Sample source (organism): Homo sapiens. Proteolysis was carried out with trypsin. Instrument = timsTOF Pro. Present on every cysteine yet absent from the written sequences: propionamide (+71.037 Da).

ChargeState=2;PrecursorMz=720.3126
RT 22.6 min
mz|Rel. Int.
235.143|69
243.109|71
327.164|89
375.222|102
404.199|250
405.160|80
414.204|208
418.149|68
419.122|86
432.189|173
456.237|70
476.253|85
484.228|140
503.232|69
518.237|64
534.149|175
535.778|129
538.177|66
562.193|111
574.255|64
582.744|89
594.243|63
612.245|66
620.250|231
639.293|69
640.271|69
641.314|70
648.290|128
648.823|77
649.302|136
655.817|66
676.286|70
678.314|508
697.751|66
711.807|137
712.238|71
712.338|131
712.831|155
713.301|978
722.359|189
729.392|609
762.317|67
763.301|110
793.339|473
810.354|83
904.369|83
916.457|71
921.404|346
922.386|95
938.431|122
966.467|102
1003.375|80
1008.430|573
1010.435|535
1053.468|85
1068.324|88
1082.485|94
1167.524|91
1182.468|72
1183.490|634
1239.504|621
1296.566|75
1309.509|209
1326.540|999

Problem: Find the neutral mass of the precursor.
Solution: Result 1438.611 Da; calc: (m/z − 1.00728) × 2.

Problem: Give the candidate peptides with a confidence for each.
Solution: LSGCSQDCEDLK
Certainty: near certain

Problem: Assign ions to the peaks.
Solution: 375.222 y3, 678.314 y5, 793.339 y6, 921.404 y7, 1008.430 y8, 1182.468 y9, 1239.504 y10, 620.250 y10²⁺, 1326.540 y11, 432.189 b4, 762.317 b7, 904.369 y7-NH3, 582.744 y9-H2O²⁺, 1309.509 y11-NH3, 404.199 a4, 711.807 p-NH3²⁺, 419.122 DCE internal, 534.149 DCED internal

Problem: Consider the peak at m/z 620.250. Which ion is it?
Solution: m/z 620.250 is identified as y10²⁺, representing the last 10 residues (GCSQDCEDLK), charge 2+.

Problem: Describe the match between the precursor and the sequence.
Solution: The mass error is +2.6 ppm, as the calculated m/z is 720.3107.

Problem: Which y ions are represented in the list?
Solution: y3, y5, y6, y7, y8, y9, y10 and y11.